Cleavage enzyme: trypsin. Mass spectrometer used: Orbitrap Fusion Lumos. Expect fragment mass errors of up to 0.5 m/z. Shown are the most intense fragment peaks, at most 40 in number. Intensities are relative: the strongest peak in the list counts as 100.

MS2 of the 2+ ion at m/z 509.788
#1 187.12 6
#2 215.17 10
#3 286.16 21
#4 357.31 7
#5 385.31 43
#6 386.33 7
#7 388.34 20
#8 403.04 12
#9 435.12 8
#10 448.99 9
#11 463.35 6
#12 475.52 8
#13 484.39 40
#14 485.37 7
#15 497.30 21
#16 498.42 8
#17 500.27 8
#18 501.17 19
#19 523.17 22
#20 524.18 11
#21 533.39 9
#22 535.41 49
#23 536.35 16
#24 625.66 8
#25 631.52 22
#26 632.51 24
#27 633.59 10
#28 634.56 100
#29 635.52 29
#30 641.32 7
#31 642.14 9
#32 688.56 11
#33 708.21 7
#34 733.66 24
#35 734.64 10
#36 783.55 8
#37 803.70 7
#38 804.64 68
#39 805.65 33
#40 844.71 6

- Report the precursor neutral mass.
  By the relation M = (m/z − 1.00728) × 2, M is 1017.561 Da.

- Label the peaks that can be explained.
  {"388.34": "y4", "535.41": "y5", "634.56": "y6", "733.66": "y7", "804.64": "y8", "403.04": "y8++", "215.17": "b2", "286.16": "b3", "385.31": "b4", "484.39": "b5", "631.52": "b6", "688.56": "b7", "844.71": "b9", "187.12": "a2", "357.31": "a4", "501.17": "precursor-H2O++", "386.33": "b4 isotope", "485.37": "b5 isotope", "536.35": "y5 isotope", "635.52": "y6 isotope", "734.64": "y7 isotope", "805.65": "y8 isotope"}

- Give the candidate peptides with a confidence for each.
  DVAVVFGGVR
ID confidence: 99%

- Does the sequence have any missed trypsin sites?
  No missed sites.

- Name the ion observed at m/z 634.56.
  The peak at m/z 634.56 comes from y6, that is, the last 6 residues (VFGGVR), charge 1+.